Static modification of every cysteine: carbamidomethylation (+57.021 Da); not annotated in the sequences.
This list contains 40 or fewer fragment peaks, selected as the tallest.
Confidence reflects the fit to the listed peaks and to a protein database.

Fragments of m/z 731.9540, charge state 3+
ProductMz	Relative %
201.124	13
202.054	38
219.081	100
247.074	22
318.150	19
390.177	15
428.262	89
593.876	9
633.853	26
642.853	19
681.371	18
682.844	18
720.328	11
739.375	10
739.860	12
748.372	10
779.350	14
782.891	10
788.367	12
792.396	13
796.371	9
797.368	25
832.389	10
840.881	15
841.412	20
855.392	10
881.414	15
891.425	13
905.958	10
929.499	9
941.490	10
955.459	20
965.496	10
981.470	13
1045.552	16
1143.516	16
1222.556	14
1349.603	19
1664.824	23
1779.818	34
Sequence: AM[Oxidation]VSPFHS[Phospho]PPST[Phospho]PSS[Phospho]PGVR (30%); AM[Oxidation]VS[Phospho]PFHSPPST[Phospho]PSS[Phospho]PGVR (20%); AM[Oxidation]VSPFHS[Phospho]PPS[Phospho]TPSS[Phospho]PGVR (10%); AM[Oxidation]VS[Phospho]PFHSPPS[Phospho]TPSS[Phospho]PGVR (10%)
Precursor neutral mass: 2192.840 Da
Matched peaks, taking the likeliest candidate: 428.262 = y4; 779.350 = y7; 390.177 = y7^2+; 219.081 = b2; 318.150 = b3; 681.371 = y7-H3PO4; 1143.516 = y11-H3PO4; 855.392 = b8-H3PO4

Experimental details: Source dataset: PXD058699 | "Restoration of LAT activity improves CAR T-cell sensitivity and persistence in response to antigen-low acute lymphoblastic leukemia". This sample is of Homo sapiens origin. Protease: trypsin. Acquisition was done on Q Exactive HF-X. Fragments with a clear isotope pattern were recalculated as singly charged ions.